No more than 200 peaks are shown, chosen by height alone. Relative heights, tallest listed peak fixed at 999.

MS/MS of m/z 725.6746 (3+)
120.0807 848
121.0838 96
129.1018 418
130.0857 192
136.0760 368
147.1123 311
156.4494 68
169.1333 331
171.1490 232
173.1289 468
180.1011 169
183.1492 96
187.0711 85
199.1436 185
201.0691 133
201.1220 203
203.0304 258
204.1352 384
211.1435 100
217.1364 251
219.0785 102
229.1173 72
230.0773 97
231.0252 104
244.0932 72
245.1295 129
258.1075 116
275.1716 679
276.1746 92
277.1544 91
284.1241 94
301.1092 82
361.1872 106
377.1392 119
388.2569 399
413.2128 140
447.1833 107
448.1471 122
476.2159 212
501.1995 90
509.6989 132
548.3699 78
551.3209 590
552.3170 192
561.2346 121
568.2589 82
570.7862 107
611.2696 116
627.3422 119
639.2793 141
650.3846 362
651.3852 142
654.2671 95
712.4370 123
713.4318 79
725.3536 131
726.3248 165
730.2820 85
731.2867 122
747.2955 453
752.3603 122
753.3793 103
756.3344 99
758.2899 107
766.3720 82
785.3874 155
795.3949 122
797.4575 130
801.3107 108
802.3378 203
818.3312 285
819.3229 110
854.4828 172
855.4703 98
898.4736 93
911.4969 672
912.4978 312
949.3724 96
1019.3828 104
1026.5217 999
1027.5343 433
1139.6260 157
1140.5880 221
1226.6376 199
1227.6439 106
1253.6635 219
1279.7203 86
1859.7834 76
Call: IM[+15.9949]NGEADAMSLDGGFVYIAGK
How sure: almost certain
Alternatives: none in contention
Mods: oxidation on M2
Precursor mass error: -0.2 ppm
Intensity explained: 63%
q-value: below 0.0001
Protein's organism: Homo sapiens
Measured neutral mass: 2174.002 Da
Residues the ladder does not order: I1-E5, A6-D7
Peaks accounted for:
  120.0807 Imm-F
  121.0838 Imm-F 13C
  129.1018 y(1)-H2O
  130.0857 y(1)-NH3
  136.0760 Imm-Y
  147.1123 y(1)
  173.1289 int SL-CO
  187.0711 int GE
  201.0691 int MS-H2O
  201.1220 int SL
  204.1352 y(2)
  219.0785 int MS
  229.1173 int LD
  230.0773 int DGG
  258.1075 int GEA
  275.1716 y(3)
  276.1746 y(3) 13C
  277.1544 int YI
  361.1872 int GGFV
  388.2569 y(4)
  448.1471 int M[+15.9949]NGE
  551.3209 y(5)
  561.2346 b(5)
  650.3846 y(6)
  651.3852 y(6) 13C
  730.2820 b(7)-NH3
  747.2955 b(7)
  797.4575 y(7)
  801.3107 b(8)-NH3
  818.3312 b(8)
  854.4828 y(8)
  911.4969 y(9)
  912.4978 y(9) 13C
  949.3724 b(9)
  1019.3828 b(10)-NH3
  1026.5217 y(10)
  1027.5343 y(10) 13C
  1139.6260 y(11)
  1226.6376 y(12)
  1227.6439 y(12) 13C

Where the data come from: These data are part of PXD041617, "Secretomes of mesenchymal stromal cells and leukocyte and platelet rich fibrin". Biological source: Homo sapiens. Conditions of this sample: material: L-PRF conditioned medium; extract: conditioned medium, 3 kDa ultrafiltration. The protein sample was treated with trypsin for digestion. The spectra come from LTQ Orbitrap Elite, and fragmentation was by HCD.